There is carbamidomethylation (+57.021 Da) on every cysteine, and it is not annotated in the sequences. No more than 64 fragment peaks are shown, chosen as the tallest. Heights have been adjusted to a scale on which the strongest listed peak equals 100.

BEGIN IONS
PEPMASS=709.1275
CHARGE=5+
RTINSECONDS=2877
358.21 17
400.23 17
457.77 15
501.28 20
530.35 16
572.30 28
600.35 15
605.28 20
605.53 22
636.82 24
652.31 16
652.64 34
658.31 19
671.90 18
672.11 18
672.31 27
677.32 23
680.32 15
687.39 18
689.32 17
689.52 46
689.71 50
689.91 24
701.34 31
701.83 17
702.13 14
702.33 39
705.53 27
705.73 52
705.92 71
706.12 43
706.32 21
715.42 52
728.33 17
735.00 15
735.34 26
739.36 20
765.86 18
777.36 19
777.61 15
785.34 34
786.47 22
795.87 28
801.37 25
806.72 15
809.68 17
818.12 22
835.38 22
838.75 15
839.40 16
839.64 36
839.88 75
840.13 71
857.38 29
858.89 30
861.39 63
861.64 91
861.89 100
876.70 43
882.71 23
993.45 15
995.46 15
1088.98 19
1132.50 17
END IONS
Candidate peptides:
#1 VSSYKDWEESKDDQKDAEEEGGDQAGQNIRK | confident, 99%
Mods: none; Elemental formula: C146H225N43O60; Error: +3.8 ppm; Intensity explained: 41%; Cleavages seen: 17 of 30; Species: Homo sapiens; Measured neutral mass: 3540.601 Da
Assignments: parent-NH3^5+ isotope (705.92) | parent-NH3^5+ (705.73) | y6 (715.42) | parent-NH3^5+ 2nd isotope (706.12) | b23^3+ (876.70) | b13^2+ (785.34) | y13^2+ (701.34) | y16^2+ (858.89) | y11^2+ (572.30) | y29^5+ 2nd isotope (672.31) | parent-H2O^5+ (705.53) | y20^3+ isotope (735.34) | y15^2+ (801.37) | y12^2+ (636.82) | y7 (786.47) | parent-NH3^5+ 3rd isotope (706.32) | y18^3+ (658.31) | y29^5+ (671.90) | y29^5+ isotope (672.11) | y14^2+ (765.86) | b30^3+ (1132.50) | y6^2+ (358.21) | y4 (530.35) | y8^2+ (457.77) | y20^3+ (735.00) | y22^3+ (806.72) | b6 (680.32) | b8 (995.46)

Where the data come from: The sample was obtained from Homo sapiens. Protease used: trypsin. The spectra were recorded with HCD fragmentation.